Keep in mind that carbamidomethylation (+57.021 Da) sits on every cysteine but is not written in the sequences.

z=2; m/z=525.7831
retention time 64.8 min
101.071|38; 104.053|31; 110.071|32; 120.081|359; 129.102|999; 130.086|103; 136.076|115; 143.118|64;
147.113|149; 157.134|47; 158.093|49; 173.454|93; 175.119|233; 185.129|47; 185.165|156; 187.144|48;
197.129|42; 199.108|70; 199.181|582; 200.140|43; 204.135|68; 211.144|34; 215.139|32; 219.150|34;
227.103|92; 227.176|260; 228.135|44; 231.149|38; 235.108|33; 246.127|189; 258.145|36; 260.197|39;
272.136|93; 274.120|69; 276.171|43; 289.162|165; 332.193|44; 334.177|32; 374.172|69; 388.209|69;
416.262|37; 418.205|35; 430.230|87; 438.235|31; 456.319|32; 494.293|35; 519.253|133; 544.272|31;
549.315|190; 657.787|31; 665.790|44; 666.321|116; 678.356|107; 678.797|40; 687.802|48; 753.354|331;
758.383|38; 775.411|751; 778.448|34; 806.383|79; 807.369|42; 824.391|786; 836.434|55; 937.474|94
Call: LLASFTENR [0.99]
Elemental formula: C46H75N13O15 | Theoretical neutral mass: 1049.5506 Da | Share of listed intensity explained: 44% | Bond coverage: 8 of 8 | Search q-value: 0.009 | Protein match: Recombinase RecA (HMPREF0397_1072, D5RCY7) | Position in protein: 225-233 | Organism: Fusobacterium nucleatum | Neutral mass: 1049.552 Da | Order not shown by the fragments: none
Annotation: immonium F 120.081, internal LA-CO 157.134, y1-NH3 158.093, y1 175.119, internal LA 185.129, a2 199.181, b2 227.176, internal SF 235.108, y2-NH3 272.136, y2 289.162, y3 418.205, y4 519.253, y5 666.321, y6 753.354, y7-H2O 806.383, y7-NH3 807.369, y7 824.391, y8 937.474

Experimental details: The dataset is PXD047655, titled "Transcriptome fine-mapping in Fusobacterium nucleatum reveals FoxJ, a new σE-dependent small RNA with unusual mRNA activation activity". In terms of species, the sample is from Fusobacterium nucleatum subsp. nucleatum ATCC 23726. Sample details: strain: ATCC 23726; material: cells; genome: NZ_CP028109.1. Protease for the digest: trypsin. How were the spectra acquired? On Orbitrap Fusion, using HCD.